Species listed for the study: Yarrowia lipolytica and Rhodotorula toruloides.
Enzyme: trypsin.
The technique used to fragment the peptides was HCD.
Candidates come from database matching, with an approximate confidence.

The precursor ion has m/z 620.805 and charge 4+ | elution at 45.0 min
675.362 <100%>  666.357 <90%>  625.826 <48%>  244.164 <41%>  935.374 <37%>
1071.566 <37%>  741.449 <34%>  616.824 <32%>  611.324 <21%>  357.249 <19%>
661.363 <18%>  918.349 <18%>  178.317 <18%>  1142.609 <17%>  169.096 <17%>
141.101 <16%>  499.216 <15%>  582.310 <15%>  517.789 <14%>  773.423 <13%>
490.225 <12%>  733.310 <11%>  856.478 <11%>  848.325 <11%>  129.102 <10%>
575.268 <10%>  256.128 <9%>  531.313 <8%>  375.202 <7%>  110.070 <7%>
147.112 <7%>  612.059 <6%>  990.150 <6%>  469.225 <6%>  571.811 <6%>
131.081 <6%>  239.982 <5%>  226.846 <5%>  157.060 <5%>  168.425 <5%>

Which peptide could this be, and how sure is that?
1. KGNTIGNIVHESVPVSDNEDNNK (prob. 0.99)

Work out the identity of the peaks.
mz,ion
110.070,imm(H)
129.102,y1-H2O
131.081,y2++
147.112,y1
169.096,b2-NH3
375.202,y3
490.225,y4
517.789,b10++
582.310,b11++
616.824,b12-H2O++
625.826,b12++
666.357,b13-H2O++
675.362,b13++
733.310,y6
773.423,b15++
848.325,y7
918.349,y8-NH3
935.374,y8

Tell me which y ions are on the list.
y1, y2, y3, y4, y6, y7 and y8.

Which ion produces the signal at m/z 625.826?
Assignment for m/z 625.826: b12++, i.e. the first 12 residues (KGNTIGNIVHES), charge 2+.